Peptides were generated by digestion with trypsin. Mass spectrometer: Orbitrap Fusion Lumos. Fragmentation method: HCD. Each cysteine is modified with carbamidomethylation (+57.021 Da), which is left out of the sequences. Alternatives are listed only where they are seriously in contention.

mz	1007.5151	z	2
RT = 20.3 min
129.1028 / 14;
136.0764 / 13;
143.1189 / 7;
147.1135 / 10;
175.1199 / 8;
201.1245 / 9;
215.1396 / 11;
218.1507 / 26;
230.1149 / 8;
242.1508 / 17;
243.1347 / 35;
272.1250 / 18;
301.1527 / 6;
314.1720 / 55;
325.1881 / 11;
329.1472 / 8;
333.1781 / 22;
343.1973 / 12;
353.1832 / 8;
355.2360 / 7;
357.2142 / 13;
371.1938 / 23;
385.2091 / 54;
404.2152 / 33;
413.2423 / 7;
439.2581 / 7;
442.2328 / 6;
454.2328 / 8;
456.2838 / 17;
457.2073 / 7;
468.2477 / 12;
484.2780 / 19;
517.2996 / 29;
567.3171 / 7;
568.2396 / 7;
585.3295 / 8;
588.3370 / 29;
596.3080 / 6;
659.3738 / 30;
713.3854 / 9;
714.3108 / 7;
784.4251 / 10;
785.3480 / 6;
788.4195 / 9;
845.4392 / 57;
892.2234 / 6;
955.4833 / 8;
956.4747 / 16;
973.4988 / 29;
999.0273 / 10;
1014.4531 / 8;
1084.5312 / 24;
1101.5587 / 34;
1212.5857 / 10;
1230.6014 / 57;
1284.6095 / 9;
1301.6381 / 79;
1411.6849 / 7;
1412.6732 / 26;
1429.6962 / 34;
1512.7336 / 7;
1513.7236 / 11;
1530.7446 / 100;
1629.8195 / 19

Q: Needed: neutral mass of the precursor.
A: 2013.016 Da, calculated as (m/z − 1.00728) × 2.

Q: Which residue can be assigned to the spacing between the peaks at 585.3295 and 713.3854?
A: Subtraction gives 128.0559, which matches the residue mass of glutamine (Q) (128.0586).

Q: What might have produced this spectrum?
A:
- LEAAVTQAEQQGEAALADAK (confidence 99%)

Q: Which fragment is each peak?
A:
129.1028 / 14 y1-H2O;
136.0764 / 13 unknown;
143.1189 / 7 unknown;
147.1135 / 10 y1;
175.1199 / 8 unknown;
201.1245 / 9 y2-NH3;
215.1396 / 11 a2;
218.1507 / 26 y2;
230.1149 / 8 int(TQ);
242.1508 / 17 int(AAV);
243.1347 / 35 b2;
272.1250 / 18 int(EAA);
301.1527 / 6 int(TQA);
314.1720 / 55 b3;
325.1881 / 11 unknown;
329.1472 / 8 int(QAE);
333.1781 / 22 y3;
343.1973 / 12 int(AAVT);
353.1832 / 8 unknown;
355.2360 / 7 unknown;
357.2142 / 13 a4;
371.1938 / 23 int(EAAV);
385.2091 / 54 b4;
404.2152 / 33 y4;
413.2423 / 7 unknown;
439.2581 / 7 unknown;
442.2328 / 6 unknown;
454.2328 / 8 unknown;
456.2838 / 17 a5;
457.2073 / 7 int(QAEQ);
468.2477 / 12 unknown;
484.2780 / 19 b5;
517.2996 / 29 y5;
567.3171 / 7 b6-H2O;
568.2396 / 7 unknown;
585.3295 / 8 b6;
588.3370 / 29 y6;
596.3080 / 6 unknown;
659.3738 / 30 y7;
713.3854 / 9 b7;
714.3108 / 7 unknown;
784.4251 / 10 b8;
785.3480 / 6 unknown;
788.4195 / 9 y8;
845.4392 / 57 y9;
892.2234 / 6 unknown;
955.4833 / 8 y10-H2O;
956.4747 / 16 y10-NH3;
973.4988 / 29 y10;
999.0273 / 10 unknown;
1014.4531 / 8 unknown;
1084.5312 / 24 y11-NH3;
1101.5587 / 34 y11;
1212.5857 / 10 y12-H2O;
1230.6014 / 57 y12;
1284.6095 / 9 y13-NH3;
1301.6381 / 79 y13;
1411.6849 / 7 y14-H2O;
1412.6732 / 26 y14-NH3;
1429.6962 / 34 y14;
1512.7336 / 7 y15-H2O;
1513.7236 / 11 y15-NH3;
1530.7446 / 100 y15;
1629.8195 / 19 y16